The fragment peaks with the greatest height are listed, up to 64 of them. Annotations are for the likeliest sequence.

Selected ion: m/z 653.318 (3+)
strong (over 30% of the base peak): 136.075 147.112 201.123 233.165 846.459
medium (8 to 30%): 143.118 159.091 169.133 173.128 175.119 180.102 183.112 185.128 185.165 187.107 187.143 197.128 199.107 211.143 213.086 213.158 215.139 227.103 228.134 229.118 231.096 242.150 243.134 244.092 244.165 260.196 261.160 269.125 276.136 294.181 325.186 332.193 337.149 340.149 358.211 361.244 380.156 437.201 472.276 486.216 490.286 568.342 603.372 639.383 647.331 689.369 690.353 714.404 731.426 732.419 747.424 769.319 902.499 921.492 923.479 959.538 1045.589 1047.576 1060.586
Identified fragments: {"y1+ +K": 147.112, "y2+ +L": 260.196, "y3+ +T": 361.244, "y4+ +E": 490.286, "y5+ +L": 603.372, "y6+ +Q": 731.426, "y7+ +D": 846.459, "y8+ +L": 959.538, "y9+ +T": 1060.586, "b2+ +M[Oxidation]K": 276.136, "b6+": 769.319, "y4-H2O+": 472.276, "y6-NH3+": 714.404, "DQLE internal": 486.216, "imm. Y": 136.075}
Best candidate: M[Oxidation]KNSYEETLDQLETLK, very high, 99%
Modifications: oxidation on M1; Calculated mass: 1956.9350 Da; Matched intensity: 38%; Backbone bonds with an ion: 11 of 15; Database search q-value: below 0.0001; Neutral mass: 1956.932 Da; Order taken from the database: M1-K2, N3-E6

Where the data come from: The sample was prepared from Danio rerio. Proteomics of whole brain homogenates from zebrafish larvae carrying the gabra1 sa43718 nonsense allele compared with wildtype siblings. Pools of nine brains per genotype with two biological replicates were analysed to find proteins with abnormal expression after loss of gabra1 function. The sample: material: whole brain homogenate. Enzymatic digestion was performed using trypsin. Recorded on Q Exactive.